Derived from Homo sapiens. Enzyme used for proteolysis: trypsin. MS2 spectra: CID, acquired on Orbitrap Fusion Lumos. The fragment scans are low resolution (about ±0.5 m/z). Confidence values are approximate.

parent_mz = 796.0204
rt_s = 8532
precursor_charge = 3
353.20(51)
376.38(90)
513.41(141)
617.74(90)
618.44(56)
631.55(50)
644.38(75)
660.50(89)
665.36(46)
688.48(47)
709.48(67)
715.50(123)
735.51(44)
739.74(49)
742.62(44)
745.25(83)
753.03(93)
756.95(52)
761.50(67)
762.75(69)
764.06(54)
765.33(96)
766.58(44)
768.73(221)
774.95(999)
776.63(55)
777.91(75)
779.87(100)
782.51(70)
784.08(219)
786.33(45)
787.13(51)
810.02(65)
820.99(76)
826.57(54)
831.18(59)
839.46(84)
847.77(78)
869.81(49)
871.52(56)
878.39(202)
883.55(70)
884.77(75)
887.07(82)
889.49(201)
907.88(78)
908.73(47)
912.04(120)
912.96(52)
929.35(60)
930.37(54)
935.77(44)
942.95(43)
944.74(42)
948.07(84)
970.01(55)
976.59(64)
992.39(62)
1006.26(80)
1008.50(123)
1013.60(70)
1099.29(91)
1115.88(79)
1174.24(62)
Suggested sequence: (+42.01)-PSQM(+15.99)EHAMETMM(+15.99)FTFHK(+229.16) 45%; (+42.01)-PSQM(+15.99)EHAMETM(+15.99)MFTFHK(+229.16) 35%; (+42.01)-P(+15.99)SQMEHAMETMM(+15.99)FTFHK(+229.16) 5%; (+42.01)-P(+15.99)SQMEHAMETM(+15.99)MFTFHK(+229.16) 5%
The fragments leave the site open.
Neutral mass: 2385.039 Da
Explained peaks (first sequence):
376.38 → y1
513.41 → y2
644.38 → y8 2+
660.50 → y3
761.50 → y4
810.02 → y11 2+
839.46 → b7
878.39 → y12 2+
1006.26 → b16 2+